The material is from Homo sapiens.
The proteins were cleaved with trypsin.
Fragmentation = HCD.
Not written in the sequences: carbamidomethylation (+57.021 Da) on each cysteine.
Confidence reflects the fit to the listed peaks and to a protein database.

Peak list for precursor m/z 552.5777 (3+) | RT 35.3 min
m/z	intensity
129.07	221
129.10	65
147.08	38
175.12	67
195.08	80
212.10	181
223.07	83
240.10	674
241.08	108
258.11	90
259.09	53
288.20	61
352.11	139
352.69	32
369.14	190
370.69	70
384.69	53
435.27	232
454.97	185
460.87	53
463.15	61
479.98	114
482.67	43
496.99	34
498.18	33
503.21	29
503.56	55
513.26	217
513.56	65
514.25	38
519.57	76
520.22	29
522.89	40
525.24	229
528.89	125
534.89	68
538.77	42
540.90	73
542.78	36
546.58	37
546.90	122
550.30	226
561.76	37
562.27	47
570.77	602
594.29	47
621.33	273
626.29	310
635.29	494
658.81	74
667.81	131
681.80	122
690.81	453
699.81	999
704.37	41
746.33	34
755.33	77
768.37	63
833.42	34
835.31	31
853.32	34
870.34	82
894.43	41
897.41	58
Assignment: EQEEDKEM[Oxidation]ADFLR
Confidence in the match: 0.99
Alternative assignments: none
Elemental formula: C68H106N18O28S
Mass error: -1.9 ppm
Share of listed intensity explained: 70%
Backbone bonds with an ion: 11 of 12
Protein: bMERB domain-containing protein 1 (BMERB1, Q96MC5)
Protein positions: 141-153
Order taken from the database: E1-Q2
Annotation:
175.12: y1+ +R
288.20: y2+ +L
435.27: y3+ +F
550.30: y4+ +D
621.33: y5+ +A
768.37: y6+ +M[Oxidation]
384.69: y6++
897.41: y7+ +E
513.26: y8++ +K
570.77: y9++ +D
635.29: y10++ +E
699.81: y11++ +E
258.11: b2+ +EQ
704.37: y6-CH4SO+
352.69: y6-CH4SO++
833.42: y7-CH4SO+
538.77: y9-CH4SO++
561.76: y9-H2O++
626.29: y10-H2O++
667.81: y11-CH4SO++
690.81: y11-H2O++
755.33: y12-NH3++
240.10: b2-H2O+
241.08: b2-NH3+
369.14: b3-H2O+
498.18: b4-H2O+
870.34: b7-H2O+
546.58: parent-H2O+++
546.90: parent-NH3+++
259.09: internal EE
463.15: internal EM[Oxidation]AD
562.27: y9-H2O++ 13C